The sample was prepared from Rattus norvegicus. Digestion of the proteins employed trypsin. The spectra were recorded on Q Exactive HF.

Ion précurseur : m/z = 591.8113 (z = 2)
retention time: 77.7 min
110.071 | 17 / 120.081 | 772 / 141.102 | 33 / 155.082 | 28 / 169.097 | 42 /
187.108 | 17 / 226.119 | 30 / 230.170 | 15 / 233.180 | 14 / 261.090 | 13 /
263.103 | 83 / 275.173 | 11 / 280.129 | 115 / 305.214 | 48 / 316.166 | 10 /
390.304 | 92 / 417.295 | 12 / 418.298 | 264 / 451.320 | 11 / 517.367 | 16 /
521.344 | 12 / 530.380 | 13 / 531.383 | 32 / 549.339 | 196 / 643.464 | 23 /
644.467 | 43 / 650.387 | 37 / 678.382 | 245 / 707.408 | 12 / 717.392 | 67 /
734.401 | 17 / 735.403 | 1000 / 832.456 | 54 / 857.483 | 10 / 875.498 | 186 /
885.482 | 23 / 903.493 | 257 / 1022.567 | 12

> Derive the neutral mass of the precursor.
The neutral mass is 1181.608 Da, from (m/z − 1.00728) × 2.

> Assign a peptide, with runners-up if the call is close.
(+304.21)-IMEGPAFN (0.99)

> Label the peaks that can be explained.
b4+ (735.403); imm. F (120.081); b1+ (418.298); b6+ (903.493); b3+ (678.382); b2+ (549.339); a6+ (875.498); y2+ (280.129); a1+ (390.304); y2-NH3+ (263.103); b4-H2O+ (717.392); b5+ (832.456); tag ion (305.214); int PA (169.097); a3+ (650.387); int PA-CO (141.102); int GPA (226.119); int GP (155.082); b6-H2O+ (885.482); int ME (261.090); a2+ (521.344); a4+ (707.408); int PAF (316.166)